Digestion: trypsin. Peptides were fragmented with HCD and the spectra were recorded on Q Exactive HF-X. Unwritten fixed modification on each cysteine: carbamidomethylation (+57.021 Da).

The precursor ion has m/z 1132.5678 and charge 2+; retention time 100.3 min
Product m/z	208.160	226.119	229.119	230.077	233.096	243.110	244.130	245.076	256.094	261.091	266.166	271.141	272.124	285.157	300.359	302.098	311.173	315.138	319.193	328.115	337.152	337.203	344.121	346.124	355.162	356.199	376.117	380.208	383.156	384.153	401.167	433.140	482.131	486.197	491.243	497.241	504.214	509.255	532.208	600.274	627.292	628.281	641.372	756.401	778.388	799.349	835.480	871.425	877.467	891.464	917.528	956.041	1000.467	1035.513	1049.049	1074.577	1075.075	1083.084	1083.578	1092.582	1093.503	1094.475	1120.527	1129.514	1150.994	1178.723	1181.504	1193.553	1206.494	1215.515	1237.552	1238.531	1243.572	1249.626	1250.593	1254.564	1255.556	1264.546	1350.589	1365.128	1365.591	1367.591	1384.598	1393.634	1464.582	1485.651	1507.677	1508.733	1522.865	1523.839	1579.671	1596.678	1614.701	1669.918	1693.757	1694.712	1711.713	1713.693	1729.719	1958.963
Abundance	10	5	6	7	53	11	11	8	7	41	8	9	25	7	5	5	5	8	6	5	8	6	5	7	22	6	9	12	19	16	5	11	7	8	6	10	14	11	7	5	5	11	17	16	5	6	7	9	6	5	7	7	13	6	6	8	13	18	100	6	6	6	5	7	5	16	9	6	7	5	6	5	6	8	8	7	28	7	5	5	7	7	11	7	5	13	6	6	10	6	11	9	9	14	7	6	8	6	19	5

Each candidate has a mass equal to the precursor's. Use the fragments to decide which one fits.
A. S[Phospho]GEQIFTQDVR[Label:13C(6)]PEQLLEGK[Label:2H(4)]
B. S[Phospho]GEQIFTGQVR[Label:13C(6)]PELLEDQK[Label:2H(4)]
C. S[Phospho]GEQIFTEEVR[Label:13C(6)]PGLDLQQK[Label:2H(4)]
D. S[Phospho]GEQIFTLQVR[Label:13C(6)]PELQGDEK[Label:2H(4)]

Answer: A

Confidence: very strong
Ion assignments:
1083.578: precursor-H3PO4++
355.162: int PEQ
1178.723: y10
384.153: b4-H3PO4
1669.918: y14
1522.865: y13
497.241: b5-H3PO4
208.160: y2
337.152: int PEQ-H2O
1249.626: b11-H3PO4
482.131: b4
956.041: y16++
256.094: b3-H3PO4
917.528: y8
1049.049: y18++
319.193: y3-H2O
337.203: y3
1958.963: b17-H3PO4